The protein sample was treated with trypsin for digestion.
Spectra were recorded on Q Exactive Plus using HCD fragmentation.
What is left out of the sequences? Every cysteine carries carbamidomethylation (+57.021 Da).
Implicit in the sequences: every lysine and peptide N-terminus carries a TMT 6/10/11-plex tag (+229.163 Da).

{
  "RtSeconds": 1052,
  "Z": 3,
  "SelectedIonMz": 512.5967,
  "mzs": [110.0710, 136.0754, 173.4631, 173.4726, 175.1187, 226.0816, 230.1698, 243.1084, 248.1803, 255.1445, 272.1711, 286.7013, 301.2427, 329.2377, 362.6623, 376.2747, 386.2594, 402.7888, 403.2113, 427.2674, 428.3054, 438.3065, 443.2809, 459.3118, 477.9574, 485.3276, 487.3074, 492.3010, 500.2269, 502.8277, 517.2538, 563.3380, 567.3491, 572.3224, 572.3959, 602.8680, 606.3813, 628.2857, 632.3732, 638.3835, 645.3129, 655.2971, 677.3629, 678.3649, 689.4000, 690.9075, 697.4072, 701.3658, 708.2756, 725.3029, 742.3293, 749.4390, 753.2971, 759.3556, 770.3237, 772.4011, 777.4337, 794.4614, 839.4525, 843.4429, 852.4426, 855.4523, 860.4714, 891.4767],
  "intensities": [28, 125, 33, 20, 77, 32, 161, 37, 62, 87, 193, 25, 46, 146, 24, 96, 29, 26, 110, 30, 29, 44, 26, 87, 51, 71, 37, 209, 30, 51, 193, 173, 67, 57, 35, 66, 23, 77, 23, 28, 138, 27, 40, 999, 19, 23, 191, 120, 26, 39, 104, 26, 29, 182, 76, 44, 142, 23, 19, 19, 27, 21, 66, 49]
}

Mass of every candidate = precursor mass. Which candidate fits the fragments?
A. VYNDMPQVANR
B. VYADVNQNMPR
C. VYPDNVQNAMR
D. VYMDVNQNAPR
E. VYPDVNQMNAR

B fits best.

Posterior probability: 99%
Annotation: 136.0754 = immonium Y; 175.1187 = y1; 230.1698 = cleaved tag; 243.1084 = NQ internal; 255.1445 = y2-NH3; 272.1711 = y2; 301.2427 = a1; 329.2377 = b1; 403.2113 = y3; 492.3010 = b2; 500.2269 = y4-NH3; 517.2538 = y4; 563.3380 = b3; 628.2857 = y5-NH3; 645.3129 = y5; 678.3649 = b4; 742.3293 = y6-NH3; 749.4390 = a5; 759.3556 = y6; 777.4337 = b5; 891.4767 = b6